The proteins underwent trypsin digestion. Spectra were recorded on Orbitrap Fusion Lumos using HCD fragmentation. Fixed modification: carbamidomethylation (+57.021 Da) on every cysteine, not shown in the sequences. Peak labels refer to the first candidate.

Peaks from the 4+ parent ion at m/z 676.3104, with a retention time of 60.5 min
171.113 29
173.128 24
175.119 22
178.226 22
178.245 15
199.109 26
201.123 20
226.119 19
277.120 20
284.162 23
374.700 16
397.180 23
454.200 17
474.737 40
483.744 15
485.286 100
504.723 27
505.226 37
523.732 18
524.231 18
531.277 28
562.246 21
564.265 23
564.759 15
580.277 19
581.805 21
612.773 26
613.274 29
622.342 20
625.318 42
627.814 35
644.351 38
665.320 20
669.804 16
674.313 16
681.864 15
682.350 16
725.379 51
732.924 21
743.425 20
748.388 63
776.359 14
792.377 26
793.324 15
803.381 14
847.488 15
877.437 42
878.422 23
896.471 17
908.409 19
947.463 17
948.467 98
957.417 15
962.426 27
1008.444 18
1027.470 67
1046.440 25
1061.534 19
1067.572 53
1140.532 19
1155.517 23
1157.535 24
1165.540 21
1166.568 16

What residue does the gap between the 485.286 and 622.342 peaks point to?
A difference of 137.056 is observed; it matches histidine (H), residue mass 137.059.

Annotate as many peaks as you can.
175.119 = y1, 485.286 = y4, 622.342 = y5, 1046.440 = y9, 523.732 = y9++, 580.277 = y10++, 674.313 = y12++, 962.426 = y17++, 199.109 = b2, 665.320 = b6, 1008.444 = b9, 504.723 = b9++, 1155.517 = b10, 748.388 = y7-H3PO4, 374.700 = y7-H3PO4++, 877.437 = y8-H3PO4, 957.417 = y8-H2O, 948.467 = y9-H3PO4, 474.737 = y9-H3PO4++, 1061.534 = y10-H3PO4, 531.277 = y10-H3PO4++, 581.805 = y11-H3PO4++, 625.318 = y12-H3PO4++, 681.864 = y13-H3PO4++, 725.379 = y14-H3PO4++, 397.180 = b4-H2O, 612.773 = b11-H2O++, 613.274 = b11-NH3++, 669.804 = b12-NH3++, 171.113 = a2, 173.128 = int(SL-CO), 201.123 = int(SL), 524.231 = y9++ isotope

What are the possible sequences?
TPSELHNDNFSLSTIAEGS[Phospho]HPNVR, 0.99

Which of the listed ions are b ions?
b2, b6, b9 and b10.

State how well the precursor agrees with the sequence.
Against the calculated m/z of 676.3106, the error is -0.3 ppm.

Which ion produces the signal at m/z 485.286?
For m/z 485.286, the assignment is y4: the last 4 residues (PNVR), charge 1+.

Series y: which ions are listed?
y1, y4, y5, y9, y10, y12 and y17.